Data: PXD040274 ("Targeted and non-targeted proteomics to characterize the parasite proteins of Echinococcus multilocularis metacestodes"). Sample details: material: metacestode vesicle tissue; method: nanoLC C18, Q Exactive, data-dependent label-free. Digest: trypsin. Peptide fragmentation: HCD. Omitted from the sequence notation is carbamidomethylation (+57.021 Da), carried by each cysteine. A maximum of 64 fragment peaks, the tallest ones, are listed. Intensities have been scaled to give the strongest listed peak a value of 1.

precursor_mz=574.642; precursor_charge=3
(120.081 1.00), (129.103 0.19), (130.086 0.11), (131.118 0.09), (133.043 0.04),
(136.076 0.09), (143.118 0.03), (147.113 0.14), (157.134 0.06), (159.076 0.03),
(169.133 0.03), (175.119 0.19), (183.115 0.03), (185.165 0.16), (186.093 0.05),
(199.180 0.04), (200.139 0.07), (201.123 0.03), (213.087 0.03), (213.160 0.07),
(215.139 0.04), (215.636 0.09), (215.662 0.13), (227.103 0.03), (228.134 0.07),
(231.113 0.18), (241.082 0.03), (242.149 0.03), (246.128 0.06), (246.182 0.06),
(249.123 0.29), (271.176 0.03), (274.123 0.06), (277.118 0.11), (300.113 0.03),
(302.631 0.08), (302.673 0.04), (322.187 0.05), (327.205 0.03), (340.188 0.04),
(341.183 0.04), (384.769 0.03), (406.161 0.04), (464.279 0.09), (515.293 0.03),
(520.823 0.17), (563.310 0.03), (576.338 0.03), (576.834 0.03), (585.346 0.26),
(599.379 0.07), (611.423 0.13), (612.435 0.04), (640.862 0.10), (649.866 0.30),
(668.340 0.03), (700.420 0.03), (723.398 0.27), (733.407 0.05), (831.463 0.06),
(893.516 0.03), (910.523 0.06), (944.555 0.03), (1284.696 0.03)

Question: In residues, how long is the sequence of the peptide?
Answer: Peptide length = 13 residues.

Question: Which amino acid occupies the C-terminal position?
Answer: R, that is, arginine.

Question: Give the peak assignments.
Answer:
120.081 → imm(F)
133.043 → imm(C(cam))
175.119 → y1
246.128 → int(IC-CO)
249.123 → a2
271.176 → y2-NH3
274.123 → int(IC)
277.118 → b2
406.161 → int(FEE)
464.279 → y7^2
520.823 → y8^2
576.338 → y9-H2O^2
576.834 → y9-NH3^2
585.346 → y9^2
611.423 → y5
640.862 → y10-H2O^2
649.866 → y10^2
723.398 → y11^2
910.523 → y7-NH3

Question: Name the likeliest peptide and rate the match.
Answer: EFFEEICRPLLLR (secure, 99%)

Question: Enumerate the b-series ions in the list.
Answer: b2.

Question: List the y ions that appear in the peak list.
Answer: y1, y5, y7, y8, y9, y10 and y11.